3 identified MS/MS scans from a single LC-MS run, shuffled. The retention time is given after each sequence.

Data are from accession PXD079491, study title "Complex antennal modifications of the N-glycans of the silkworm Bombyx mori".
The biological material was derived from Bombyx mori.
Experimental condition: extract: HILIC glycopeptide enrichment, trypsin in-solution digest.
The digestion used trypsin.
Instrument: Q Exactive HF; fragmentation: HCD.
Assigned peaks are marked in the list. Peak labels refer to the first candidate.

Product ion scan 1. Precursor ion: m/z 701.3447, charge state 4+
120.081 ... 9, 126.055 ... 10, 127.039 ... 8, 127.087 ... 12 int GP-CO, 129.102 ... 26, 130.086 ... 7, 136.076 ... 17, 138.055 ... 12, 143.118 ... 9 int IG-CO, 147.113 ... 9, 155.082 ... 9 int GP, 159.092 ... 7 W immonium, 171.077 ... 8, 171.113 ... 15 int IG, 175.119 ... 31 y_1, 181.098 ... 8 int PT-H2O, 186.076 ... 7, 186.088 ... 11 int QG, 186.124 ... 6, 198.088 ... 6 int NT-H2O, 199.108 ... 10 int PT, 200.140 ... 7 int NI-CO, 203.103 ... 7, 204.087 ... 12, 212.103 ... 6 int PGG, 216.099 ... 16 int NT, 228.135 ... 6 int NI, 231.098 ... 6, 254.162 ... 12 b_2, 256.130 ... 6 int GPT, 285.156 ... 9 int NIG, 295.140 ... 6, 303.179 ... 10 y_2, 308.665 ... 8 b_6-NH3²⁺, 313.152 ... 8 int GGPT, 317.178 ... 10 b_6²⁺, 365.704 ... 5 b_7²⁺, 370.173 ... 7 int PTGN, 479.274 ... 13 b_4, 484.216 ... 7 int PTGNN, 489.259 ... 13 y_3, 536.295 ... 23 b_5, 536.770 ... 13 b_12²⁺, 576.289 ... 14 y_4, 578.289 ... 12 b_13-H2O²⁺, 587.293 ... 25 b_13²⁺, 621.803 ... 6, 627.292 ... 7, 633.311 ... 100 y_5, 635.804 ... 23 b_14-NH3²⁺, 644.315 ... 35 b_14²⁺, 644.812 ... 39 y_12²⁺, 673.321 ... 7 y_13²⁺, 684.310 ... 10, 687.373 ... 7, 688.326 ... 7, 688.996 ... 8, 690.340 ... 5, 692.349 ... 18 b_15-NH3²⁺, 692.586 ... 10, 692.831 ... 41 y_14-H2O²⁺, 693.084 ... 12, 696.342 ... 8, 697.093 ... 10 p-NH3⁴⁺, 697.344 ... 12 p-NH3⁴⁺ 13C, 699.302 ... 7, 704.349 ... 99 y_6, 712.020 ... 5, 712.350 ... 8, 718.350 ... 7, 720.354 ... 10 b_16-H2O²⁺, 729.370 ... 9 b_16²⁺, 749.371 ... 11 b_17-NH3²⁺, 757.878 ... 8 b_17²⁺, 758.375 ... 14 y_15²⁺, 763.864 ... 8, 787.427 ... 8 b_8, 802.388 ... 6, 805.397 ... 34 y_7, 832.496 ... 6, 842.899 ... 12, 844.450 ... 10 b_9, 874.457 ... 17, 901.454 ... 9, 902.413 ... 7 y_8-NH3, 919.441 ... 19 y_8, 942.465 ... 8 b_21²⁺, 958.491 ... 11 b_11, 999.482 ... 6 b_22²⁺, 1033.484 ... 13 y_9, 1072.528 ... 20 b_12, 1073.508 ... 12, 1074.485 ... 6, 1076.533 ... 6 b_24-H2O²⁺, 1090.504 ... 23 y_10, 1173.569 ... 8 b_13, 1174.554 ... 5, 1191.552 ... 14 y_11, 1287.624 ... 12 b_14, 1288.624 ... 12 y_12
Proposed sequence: RPPQGPPGGGGNTNIGGPTGNNTAGSWQR
Reliability: confident, 99%
tR = 72.3 min

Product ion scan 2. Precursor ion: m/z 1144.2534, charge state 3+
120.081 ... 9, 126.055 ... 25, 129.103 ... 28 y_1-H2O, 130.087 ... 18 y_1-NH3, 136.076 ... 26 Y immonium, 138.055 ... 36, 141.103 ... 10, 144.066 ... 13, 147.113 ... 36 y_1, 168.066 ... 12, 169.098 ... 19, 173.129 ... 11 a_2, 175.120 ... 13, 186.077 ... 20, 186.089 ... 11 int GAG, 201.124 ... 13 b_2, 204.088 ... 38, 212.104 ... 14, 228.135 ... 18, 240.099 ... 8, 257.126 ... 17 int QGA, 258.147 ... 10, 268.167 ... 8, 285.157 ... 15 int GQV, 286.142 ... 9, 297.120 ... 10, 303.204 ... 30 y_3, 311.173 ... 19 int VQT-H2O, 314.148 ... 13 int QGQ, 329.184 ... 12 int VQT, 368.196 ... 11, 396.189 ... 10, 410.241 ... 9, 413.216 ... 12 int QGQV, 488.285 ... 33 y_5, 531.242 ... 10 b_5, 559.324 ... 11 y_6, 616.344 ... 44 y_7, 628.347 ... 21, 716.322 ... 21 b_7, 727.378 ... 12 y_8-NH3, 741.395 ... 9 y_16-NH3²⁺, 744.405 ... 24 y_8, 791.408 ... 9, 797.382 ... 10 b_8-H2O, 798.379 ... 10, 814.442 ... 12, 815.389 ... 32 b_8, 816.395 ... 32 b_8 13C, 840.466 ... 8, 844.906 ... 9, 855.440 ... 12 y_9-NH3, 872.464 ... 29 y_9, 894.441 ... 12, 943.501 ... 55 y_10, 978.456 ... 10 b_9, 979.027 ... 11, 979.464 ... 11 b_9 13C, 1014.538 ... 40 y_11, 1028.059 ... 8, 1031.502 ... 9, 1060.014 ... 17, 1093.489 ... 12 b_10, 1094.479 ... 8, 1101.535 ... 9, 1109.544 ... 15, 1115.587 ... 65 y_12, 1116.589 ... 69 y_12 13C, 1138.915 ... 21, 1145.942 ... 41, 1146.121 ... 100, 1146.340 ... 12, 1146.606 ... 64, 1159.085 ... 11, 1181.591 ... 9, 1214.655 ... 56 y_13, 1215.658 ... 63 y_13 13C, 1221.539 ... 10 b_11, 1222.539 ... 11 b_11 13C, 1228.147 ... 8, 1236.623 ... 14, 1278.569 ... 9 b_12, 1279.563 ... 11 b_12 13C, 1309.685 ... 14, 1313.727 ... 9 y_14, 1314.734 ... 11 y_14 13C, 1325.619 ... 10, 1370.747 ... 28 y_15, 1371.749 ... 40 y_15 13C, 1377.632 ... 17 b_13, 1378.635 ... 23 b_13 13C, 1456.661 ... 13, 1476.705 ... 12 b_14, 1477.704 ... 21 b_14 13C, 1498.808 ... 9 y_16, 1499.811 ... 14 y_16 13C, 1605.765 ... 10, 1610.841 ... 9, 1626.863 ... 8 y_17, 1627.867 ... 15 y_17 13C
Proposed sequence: VTSDQGQVYDQGVVQTVQQGVVTAAQQGAGQGVK
Reliability: confident, 99%
tR = 147.2 min

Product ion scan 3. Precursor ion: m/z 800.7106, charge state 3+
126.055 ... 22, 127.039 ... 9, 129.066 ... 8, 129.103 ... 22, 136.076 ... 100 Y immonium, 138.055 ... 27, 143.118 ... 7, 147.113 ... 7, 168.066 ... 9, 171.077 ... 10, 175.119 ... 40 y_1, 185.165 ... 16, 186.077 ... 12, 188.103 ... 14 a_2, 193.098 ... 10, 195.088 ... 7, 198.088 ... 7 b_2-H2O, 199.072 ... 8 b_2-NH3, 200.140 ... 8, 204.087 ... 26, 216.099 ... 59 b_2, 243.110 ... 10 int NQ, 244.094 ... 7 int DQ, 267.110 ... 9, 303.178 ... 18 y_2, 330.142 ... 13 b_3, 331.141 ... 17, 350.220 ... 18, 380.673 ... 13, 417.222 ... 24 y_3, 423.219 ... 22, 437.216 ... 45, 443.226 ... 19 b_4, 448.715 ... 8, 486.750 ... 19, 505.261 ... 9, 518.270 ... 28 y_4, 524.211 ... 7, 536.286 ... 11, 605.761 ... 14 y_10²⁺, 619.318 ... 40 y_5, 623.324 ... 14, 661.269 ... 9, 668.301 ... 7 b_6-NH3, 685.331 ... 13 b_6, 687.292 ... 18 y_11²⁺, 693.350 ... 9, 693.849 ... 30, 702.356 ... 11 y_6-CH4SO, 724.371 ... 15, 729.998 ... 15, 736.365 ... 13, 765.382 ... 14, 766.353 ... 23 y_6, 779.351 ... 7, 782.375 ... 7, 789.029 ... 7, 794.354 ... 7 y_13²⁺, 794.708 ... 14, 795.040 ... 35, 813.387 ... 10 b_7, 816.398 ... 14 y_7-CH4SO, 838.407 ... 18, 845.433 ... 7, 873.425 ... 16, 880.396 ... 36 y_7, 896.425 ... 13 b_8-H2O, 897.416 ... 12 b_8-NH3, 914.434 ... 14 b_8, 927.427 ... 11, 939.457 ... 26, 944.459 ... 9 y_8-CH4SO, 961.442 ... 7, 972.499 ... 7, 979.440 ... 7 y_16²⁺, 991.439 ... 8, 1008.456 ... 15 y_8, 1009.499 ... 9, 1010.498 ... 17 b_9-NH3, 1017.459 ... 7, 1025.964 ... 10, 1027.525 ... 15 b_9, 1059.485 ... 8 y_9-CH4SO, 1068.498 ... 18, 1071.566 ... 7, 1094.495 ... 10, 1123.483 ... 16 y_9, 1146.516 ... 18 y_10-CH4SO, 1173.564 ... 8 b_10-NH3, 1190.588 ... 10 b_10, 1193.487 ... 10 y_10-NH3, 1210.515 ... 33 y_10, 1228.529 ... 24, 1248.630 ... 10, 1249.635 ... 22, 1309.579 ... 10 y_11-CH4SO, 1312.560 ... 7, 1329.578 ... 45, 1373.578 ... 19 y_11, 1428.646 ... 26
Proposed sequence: NTNINQQTLYSDQNM(ox)TTNQR
Reliability: confident, 99%
Probably mixed in: VLHEAEGHVVTC(cam)ETNTGEVYR/3 at m/z 800.70, with b_3 350.220, b_7 736.365, y_7 838.407, b_8 873.425, y_8 939.457, b_9 972.499, y_9 1068.498, b_10 1071.566, y_10 1228.529, y_11 1329.578, y_12 1428.646
tR = 67.8 min